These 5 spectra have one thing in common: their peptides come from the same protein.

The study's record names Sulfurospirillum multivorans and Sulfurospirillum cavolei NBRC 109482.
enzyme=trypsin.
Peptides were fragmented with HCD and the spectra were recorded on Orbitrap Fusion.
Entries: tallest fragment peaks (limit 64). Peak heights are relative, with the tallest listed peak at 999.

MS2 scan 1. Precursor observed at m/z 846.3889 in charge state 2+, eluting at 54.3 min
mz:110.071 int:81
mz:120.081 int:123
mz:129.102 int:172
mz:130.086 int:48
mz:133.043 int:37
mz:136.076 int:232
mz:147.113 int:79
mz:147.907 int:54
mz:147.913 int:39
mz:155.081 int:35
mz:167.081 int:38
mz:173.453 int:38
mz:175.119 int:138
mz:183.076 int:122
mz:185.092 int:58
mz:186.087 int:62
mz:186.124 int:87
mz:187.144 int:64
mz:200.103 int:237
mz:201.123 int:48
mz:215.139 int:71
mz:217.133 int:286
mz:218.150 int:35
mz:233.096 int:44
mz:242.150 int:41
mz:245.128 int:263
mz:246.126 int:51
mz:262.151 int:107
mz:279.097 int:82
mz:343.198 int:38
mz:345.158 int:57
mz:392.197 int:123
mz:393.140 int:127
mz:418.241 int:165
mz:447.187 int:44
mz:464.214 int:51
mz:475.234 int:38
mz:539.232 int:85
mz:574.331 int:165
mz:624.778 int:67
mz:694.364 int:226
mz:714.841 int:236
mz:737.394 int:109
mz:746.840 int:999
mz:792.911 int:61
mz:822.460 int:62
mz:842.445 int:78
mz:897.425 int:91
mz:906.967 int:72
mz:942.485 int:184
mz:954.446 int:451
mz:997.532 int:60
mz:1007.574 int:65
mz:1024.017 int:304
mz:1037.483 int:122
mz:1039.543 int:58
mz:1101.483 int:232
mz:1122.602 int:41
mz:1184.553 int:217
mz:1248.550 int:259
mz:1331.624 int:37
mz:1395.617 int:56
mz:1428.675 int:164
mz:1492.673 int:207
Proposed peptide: AQPFFM[+15.9949]GC[+57.0215]YGVGVSR - 99%
Peaks accounted for:
mz:110.071 int:81 ?
mz:120.081 int:123 imm F
mz:129.102 int:172 ?
mz:130.086 int:48 ?
mz:133.043 int:37 imm C(cam)
mz:136.076 int:232 imm Y
mz:147.113 int:79 ?
mz:147.907 int:54 ?
mz:147.913 int:39 ?
mz:155.081 int:35 ?
mz:167.081 int:38 ?
mz:173.453 int:38 ?
mz:175.119 int:138 y1+
mz:183.076 int:122 b2-NH3+
mz:185.092 int:58 ?
mz:186.087 int:62 ?
mz:186.124 int:87 ?
mz:187.144 int:64 ?
mz:200.103 int:237 b2+
mz:201.123 int:48 ?
mz:215.139 int:71 ?
mz:217.133 int:286 PF-CO internal
mz:218.150 int:35 ?
mz:233.096 int:44 ?
mz:242.150 int:41 ?
mz:245.128 int:263 PF internal
mz:246.126 int:51 ?
mz:262.151 int:107 y2+
mz:279.097 int:82 ?
mz:343.198 int:38 VGVS internal
mz:345.158 int:57 ?
mz:392.197 int:123 PFF internal
mz:393.140 int:127 ?
mz:418.241 int:165 y4+
mz:447.187 int:44 ?
mz:464.214 int:51 ?
mz:475.234 int:38 ?
mz:539.232 int:85 PFFM[+15.9949] internal
mz:574.331 int:165 y6+
mz:624.778 int:67 y11++
mz:694.364 int:226 ?
mz:714.841 int:236 y13-CH4SO++
mz:737.394 int:109 y7+
mz:746.840 int:999 y13++
mz:792.911 int:61 ?
mz:822.460 int:62 ?
mz:842.445 int:78 ?
mz:897.425 int:91 y8+
mz:906.967 int:72 ?
mz:942.485 int:184 ?
mz:954.446 int:451 y9+
mz:997.532 int:60 ?
mz:1007.574 int:65 ?
mz:1024.017 int:304 ?
mz:1037.483 int:122 y10-CH4SO+
mz:1039.543 int:58 ?
mz:1101.483 int:232 y10+
mz:1122.602 int:41 ?
mz:1184.553 int:217 y11-CH4SO+
mz:1248.550 int:259 y11+
mz:1331.624 int:37 y12-CH4SO+
mz:1395.617 int:56 y12+
mz:1428.675 int:164 y13-CH4SO+
mz:1492.673 int:207 y13+

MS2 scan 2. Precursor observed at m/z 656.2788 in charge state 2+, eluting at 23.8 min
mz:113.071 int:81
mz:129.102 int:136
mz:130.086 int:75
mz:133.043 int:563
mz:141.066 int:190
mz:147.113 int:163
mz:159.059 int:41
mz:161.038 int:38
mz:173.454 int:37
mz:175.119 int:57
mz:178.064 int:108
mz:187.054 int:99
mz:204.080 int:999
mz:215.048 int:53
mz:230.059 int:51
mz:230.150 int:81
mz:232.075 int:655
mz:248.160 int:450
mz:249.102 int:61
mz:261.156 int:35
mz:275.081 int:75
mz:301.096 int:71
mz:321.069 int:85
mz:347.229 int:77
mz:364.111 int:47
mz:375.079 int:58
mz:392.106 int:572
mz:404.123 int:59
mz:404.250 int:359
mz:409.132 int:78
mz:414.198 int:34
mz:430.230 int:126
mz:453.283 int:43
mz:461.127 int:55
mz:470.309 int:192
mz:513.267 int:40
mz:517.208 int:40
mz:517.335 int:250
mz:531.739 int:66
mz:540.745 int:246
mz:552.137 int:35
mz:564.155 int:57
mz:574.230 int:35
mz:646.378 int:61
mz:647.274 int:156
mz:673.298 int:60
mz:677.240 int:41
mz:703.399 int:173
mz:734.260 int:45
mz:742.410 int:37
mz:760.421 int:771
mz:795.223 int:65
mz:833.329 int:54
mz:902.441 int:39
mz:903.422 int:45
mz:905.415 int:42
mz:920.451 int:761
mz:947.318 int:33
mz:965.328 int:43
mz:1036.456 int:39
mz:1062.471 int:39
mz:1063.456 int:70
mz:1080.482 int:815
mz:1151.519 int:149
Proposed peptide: C[+57.0215]AC[+57.0215]C[+57.0215]GGELGVTK - 99%
Peaks accounted for:
mz:113.071 int:81 ?
mz:129.102 int:136 y1-H2O+
mz:130.086 int:75 y1-NH3+
mz:133.043 int:563 a1+
mz:141.066 int:190 ?
mz:147.113 int:163 y1+
mz:159.059 int:41 ?
mz:161.038 int:38 ?
mz:173.454 int:37 ?
mz:175.119 int:57 ?
mz:178.064 int:108 ?
mz:187.054 int:99 ?
mz:204.080 int:999 a2+
mz:215.048 int:53 ?
mz:230.059 int:51 ?
mz:230.150 int:81 y2-H2O+
mz:232.075 int:655 b2+
mz:248.160 int:450 y2+
mz:249.102 int:61 ?
mz:261.156 int:35 ?
mz:275.081 int:75 C[+57.0215]GG internal
mz:301.096 int:71 ?
mz:321.069 int:85 C[+57.0215]C[+57.0215] internal
mz:347.229 int:77 y3+
mz:364.111 int:47 a3+
mz:375.079 int:58 ?
mz:392.106 int:572 b3+
mz:404.123 int:59 C[+57.0215]GGE internal
mz:404.250 int:359 y4+
mz:409.132 int:78 ?
mz:414.198 int:34 ?
mz:430.230 int:126 ?
mz:453.283 int:43 ?
mz:461.127 int:55 ?
mz:470.309 int:192 ?
mz:513.267 int:40 ?
mz:517.208 int:40 ?
mz:517.335 int:250 y5+
mz:531.739 int:66 y10-H2O++
mz:540.745 int:246 y10++
mz:552.137 int:35 b4+
mz:564.155 int:57 ?
mz:574.230 int:35 ?
mz:646.378 int:61 y6+
mz:647.274 int:156 parent-H2O++
mz:673.298 int:60 ?
mz:677.240 int:41 ?
mz:703.399 int:173 y7+
mz:734.260 int:45 ?
mz:742.410 int:37 y8-H2O+
mz:760.421 int:771 y8+
mz:795.223 int:65 b7+
mz:833.329 int:54 ?
mz:902.441 int:39 y9-H2O+
mz:903.422 int:45 y9-NH3+
mz:905.415 int:42 ?
mz:920.451 int:761 y9+
mz:947.318 int:33 b9-H2O+
mz:965.328 int:43 b9+
mz:1036.456 int:39 ?
mz:1062.471 int:39 y10-H2O+
mz:1063.456 int:70 y10-NH3+
mz:1080.482 int:815 y10+
mz:1151.519 int:149 y11+

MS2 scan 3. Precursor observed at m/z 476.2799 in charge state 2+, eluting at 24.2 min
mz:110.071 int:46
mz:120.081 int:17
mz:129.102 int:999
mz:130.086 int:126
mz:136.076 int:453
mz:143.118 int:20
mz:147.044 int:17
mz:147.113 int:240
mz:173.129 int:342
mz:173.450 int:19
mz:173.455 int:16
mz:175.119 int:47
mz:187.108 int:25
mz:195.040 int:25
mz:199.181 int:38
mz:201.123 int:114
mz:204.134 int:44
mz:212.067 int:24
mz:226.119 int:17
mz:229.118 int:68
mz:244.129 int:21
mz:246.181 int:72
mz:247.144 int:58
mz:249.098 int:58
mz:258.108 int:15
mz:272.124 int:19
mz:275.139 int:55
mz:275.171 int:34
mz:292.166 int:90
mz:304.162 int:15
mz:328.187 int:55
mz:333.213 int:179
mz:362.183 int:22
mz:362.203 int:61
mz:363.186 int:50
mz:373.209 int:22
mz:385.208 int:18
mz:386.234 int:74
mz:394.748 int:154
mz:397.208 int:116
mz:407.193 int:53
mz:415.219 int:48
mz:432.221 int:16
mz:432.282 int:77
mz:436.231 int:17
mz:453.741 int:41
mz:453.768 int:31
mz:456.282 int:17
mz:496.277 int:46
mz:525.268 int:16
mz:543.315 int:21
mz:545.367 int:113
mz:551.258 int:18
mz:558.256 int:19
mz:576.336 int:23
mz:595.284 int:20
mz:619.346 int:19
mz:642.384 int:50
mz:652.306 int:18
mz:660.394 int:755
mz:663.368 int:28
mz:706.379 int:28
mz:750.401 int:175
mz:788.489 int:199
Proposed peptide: YKDLVSVK - 99%
Peaks accounted for:
mz:110.071 int:46 ?
mz:120.081 int:17 ?
mz:129.102 int:999 y1-H2O+
mz:130.086 int:126 y1-NH3+
mz:136.076 int:453 imm Y
mz:143.118 int:20 ?
mz:147.044 int:17 ?
mz:147.113 int:240 y1+
mz:173.129 int:342 ?
mz:173.450 int:19 ?
mz:173.455 int:16 ?
mz:175.119 int:47 ?
mz:187.108 int:25 VS internal
mz:195.040 int:25 ?
mz:199.181 int:38 ?
mz:201.123 int:114 ?
mz:204.134 int:44 ?
mz:212.067 int:24 ?
mz:226.119 int:17 ?
mz:229.118 int:68 DL internal
mz:244.129 int:21 KD internal
mz:246.181 int:72 y2+
mz:247.144 int:58 ?
mz:249.098 int:58 ?
mz:258.108 int:15 ?
mz:272.124 int:19 ?
mz:275.139 int:55 b2-NH3+
mz:275.171 int:34 ?
mz:292.166 int:90 b2+
mz:304.162 int:15 ?
mz:328.187 int:55 DLV internal
mz:333.213 int:179 y3+
mz:362.183 int:22 ?
mz:362.203 int:61 ?
mz:363.186 int:50 ?
mz:373.209 int:22 ?
mz:385.208 int:18 ?
mz:386.234 int:74 y7-NH3++
mz:394.748 int:154 y7++
mz:397.208 int:116 ?
mz:407.193 int:53 b3+
mz:415.219 int:48 DLVS internal
mz:432.221 int:16 ?
mz:432.282 int:77 y4+
mz:436.231 int:17 ?
mz:453.741 int:41 ?
mz:453.768 int:31 ?
mz:456.282 int:17 KDLV internal
mz:496.277 int:46 ?
mz:525.268 int:16 ?
mz:543.315 int:21 ?
mz:545.367 int:113 y5+
mz:551.258 int:18 ?
mz:558.256 int:19 ?
mz:576.336 int:23 ?
mz:595.284 int:20 ?
mz:619.346 int:19 b5+
mz:642.384 int:50 y6-H2O+
mz:652.306 int:18 ?
mz:660.394 int:755 y6+
mz:663.368 int:28 ?
mz:706.379 int:28 b6+
mz:750.401 int:175 ?
mz:788.489 int:199 y7+
Likely co-fragmented peptide: SLSSTISAGK/2 at m/z 475.76, with b2+ 201.123, y2+ 204.134, y3+ 275.171, y4+ 362.203, y6+ 576.336, y7+ 663.368, y8+ 750.401

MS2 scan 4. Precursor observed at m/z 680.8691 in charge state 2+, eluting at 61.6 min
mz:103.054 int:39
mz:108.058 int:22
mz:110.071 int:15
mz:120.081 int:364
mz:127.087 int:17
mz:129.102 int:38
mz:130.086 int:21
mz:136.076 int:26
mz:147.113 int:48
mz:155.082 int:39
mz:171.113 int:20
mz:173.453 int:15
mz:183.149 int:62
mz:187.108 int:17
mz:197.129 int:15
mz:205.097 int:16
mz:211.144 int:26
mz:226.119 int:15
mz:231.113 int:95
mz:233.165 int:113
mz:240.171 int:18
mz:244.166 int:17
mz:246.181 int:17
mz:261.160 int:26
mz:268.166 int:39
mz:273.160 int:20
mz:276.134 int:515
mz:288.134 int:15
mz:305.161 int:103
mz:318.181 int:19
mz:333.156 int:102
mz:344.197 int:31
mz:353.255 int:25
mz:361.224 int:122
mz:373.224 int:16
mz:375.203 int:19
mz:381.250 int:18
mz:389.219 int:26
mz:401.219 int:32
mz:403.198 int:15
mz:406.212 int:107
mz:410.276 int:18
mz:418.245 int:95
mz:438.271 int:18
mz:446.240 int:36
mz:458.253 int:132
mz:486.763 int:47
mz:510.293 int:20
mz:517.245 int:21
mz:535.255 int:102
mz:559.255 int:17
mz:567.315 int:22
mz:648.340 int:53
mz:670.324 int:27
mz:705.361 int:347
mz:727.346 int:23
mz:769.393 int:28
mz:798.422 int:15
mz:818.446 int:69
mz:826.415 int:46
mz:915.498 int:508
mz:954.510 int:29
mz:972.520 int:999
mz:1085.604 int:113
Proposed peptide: AGFIGPIGLEC[+57.0215]VK - 99%
Peaks accounted for:
mz:103.054 int:39 ?
mz:108.058 int:22 ?
mz:110.071 int:15 ?
mz:120.081 int:364 imm F
mz:127.087 int:17 GP-CO internal
mz:129.102 int:38 y1-H2O+
mz:130.086 int:21 y1-NH3+
mz:136.076 int:26 ?
mz:147.113 int:48 y1+
mz:155.082 int:39 GP internal
mz:171.113 int:20 IG internal
mz:173.453 int:15 ?
mz:183.149 int:62 PI-CO internal
mz:187.108 int:17 ?
mz:197.129 int:15 ?
mz:205.097 int:16 GF internal
mz:211.144 int:26 PI internal
mz:226.119 int:15 ?
mz:231.113 int:95 ?
mz:233.165 int:113 FI-CO internal
mz:240.171 int:18 ?
mz:244.166 int:17 ?
mz:246.181 int:17 y2+
mz:261.160 int:26 FI internal
mz:268.166 int:39 IGP internal
mz:273.160 int:20 ?
mz:276.134 int:515 b3+
mz:288.134 int:15 ?
mz:305.161 int:103 ?
mz:318.181 int:19 GFI internal
mz:333.156 int:102 ?
mz:344.197 int:31 ?
mz:353.255 int:25 ?
mz:361.224 int:122 a4+
mz:373.224 int:16 ?
mz:375.203 int:19 GFIG internal
mz:381.250 int:18 IGPI internal
mz:389.219 int:26 b4+
mz:401.219 int:32 ?
mz:403.198 int:15 ?
mz:406.212 int:107 y3+
mz:410.276 int:18 ?
mz:418.245 int:95 a5+
mz:438.271 int:18 ?
mz:446.240 int:36 b5+
mz:458.253 int:132 y8++
mz:486.763 int:47 y9++
mz:510.293 int:20 PIGLE internal
mz:517.245 int:21 y4-H2O+
mz:535.255 int:102 y4+
mz:559.255 int:17 ?
mz:567.315 int:22 ?
mz:648.340 int:53 y5+
mz:670.324 int:27 PIGLEC[+57.0215] internal
mz:705.361 int:347 y6+
mz:727.346 int:23 ?
mz:769.393 int:28 ?
mz:798.422 int:15 ?
mz:818.446 int:69 y7+
mz:826.415 int:46 ?
mz:915.498 int:508 y8+
mz:954.510 int:29 y9-H2O+
mz:972.520 int:999 y9+
mz:1085.604 int:113 y10+

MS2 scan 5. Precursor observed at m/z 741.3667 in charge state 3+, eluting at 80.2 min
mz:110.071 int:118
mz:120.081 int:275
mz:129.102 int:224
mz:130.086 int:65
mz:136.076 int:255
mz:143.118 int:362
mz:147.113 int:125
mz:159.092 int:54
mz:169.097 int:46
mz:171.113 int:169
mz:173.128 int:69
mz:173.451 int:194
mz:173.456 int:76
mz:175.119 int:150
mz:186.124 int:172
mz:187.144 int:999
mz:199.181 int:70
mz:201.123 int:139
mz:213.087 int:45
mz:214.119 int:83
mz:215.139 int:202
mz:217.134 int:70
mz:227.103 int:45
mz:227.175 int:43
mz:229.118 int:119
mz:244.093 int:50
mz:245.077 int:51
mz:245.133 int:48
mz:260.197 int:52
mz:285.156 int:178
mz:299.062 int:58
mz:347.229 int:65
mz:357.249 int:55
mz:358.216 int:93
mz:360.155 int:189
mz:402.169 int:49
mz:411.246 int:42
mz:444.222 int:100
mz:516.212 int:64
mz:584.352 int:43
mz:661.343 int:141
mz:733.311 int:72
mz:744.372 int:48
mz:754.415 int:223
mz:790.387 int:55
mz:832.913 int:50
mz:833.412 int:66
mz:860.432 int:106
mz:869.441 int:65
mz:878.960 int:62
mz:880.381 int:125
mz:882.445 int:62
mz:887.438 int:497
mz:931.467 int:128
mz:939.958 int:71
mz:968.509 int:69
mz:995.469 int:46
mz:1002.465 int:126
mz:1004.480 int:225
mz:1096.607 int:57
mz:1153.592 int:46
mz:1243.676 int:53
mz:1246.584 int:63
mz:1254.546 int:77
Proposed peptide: TIEDVC[+57.0215]NFFKVDPFYSIK - 99%
Peaks accounted for:
mz:110.071 int:118 ?
mz:120.081 int:275 imm F
mz:129.102 int:224 y1-H2O+
mz:130.086 int:65 y1-NH3+
mz:136.076 int:255 imm Y
mz:143.118 int:362 ?
mz:147.113 int:125 y1+
mz:159.092 int:54 ?
mz:169.097 int:46 ?
mz:171.113 int:169 ?
mz:173.128 int:69 ?
mz:173.451 int:194 ?
mz:173.456 int:76 ?
mz:175.119 int:150 ?
mz:186.124 int:172 ?
mz:187.144 int:999 a2+
mz:199.181 int:70 ?
mz:201.123 int:139 ?
mz:213.087 int:45 ?
mz:214.119 int:83 ?
mz:215.139 int:202 b2+
mz:217.134 int:70 ?
mz:227.103 int:45 ?
mz:227.175 int:43 ?
mz:229.118 int:119 ?
mz:244.093 int:50 ?
mz:245.077 int:51 ?
mz:245.133 int:48 ?
mz:260.197 int:52 y2+
mz:285.156 int:178 ?
mz:299.062 int:58 ?
mz:347.229 int:65 y3+
mz:357.249 int:55 ?
mz:358.216 int:93 ?
mz:360.155 int:189 DPF internal
mz:402.169 int:49 ?
mz:411.246 int:42 ?
mz:444.222 int:100 ?
mz:516.212 int:64 ?
mz:584.352 int:43 ?
mz:661.343 int:141 ?
mz:733.311 int:72 ?
mz:744.372 int:48 ?
mz:754.415 int:223 y6+
mz:790.387 int:55 ?
mz:832.913 int:50 y13++
mz:833.412 int:66 y13++ M+1
mz:860.432 int:106 ?
mz:869.441 int:65 y7+
mz:878.960 int:62 ?
mz:880.381 int:125 ?
mz:882.445 int:62 y14++
mz:887.438 int:497 ?
mz:931.467 int:128 ?
mz:939.958 int:71 y15++
mz:968.509 int:69 y8+
mz:995.469 int:46 y16-H2O++
mz:1002.465 int:126 ?
mz:1004.480 int:225 y16++
mz:1096.607 int:57 y9+
mz:1153.592 int:46 ?
mz:1243.676 int:53 y10+
mz:1246.584 int:63 ?
mz:1254.546 int:77 ?

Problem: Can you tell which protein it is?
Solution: Proline--tRNA ligase (proS, A0AA86ALQ0, Sulfurospirillum multivorans).

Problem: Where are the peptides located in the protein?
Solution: TIEDVCNFFKVDPFYSIK (262-279), AGFIGPIGLECVK (333-345), YKDLVSVK (382-389), CACCGGELGVTK (394-405), AQPFFMGCYGVGVSR (434-448).

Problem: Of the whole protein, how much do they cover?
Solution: 12% of the sequence (66 out of 567 residues).